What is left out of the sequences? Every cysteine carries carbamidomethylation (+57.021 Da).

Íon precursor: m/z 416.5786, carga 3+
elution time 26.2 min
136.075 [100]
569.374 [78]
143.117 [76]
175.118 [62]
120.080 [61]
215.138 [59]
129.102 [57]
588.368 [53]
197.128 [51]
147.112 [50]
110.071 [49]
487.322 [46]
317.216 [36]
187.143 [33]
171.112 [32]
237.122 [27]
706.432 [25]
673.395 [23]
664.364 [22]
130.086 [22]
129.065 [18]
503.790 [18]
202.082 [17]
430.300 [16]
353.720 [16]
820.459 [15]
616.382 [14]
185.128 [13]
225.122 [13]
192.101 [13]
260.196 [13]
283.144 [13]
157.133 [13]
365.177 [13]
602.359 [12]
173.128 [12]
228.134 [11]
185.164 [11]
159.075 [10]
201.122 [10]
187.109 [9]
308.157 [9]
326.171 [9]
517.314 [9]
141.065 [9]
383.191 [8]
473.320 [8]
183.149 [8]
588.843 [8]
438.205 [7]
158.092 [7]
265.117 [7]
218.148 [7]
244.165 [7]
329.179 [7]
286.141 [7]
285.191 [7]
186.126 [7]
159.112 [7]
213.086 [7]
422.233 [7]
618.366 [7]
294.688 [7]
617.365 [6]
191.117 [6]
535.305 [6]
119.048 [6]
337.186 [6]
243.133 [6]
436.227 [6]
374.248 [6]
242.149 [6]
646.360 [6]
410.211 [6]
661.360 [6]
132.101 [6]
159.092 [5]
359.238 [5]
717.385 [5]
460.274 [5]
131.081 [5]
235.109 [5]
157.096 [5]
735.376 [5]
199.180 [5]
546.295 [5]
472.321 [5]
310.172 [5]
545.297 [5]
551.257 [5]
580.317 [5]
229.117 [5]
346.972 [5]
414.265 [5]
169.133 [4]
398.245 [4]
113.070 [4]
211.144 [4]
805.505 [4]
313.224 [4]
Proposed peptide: AGLSNVHPIAIR (99%)
Modifications: none | Calculated mass: 1246.7146 Da | Mass error: -0.5 ppm
Peak identities:
569.374: y5
175.118: y1
110.071: Imm-H
706.432: y6
129.065: b2
503.790: y9²⁺
353.720: y6²⁺
588.843: y11²⁺
438.205: int(SNVH)
158.092: y1-NH3
329.179: b4
285.191: y5²⁺
242.149: b3
359.238: y3
460.274: y8²⁺
472.321: y4
805.505: y7

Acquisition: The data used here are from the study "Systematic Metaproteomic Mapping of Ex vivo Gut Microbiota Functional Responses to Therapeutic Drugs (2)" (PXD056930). Sample details: organism: human gut metagenome; material: feces (ex vivo cultured gut microbiota). Protease for the digest: trypsin. Which instrument and fragmentation? Orbitrap Exploris 480 and HCD.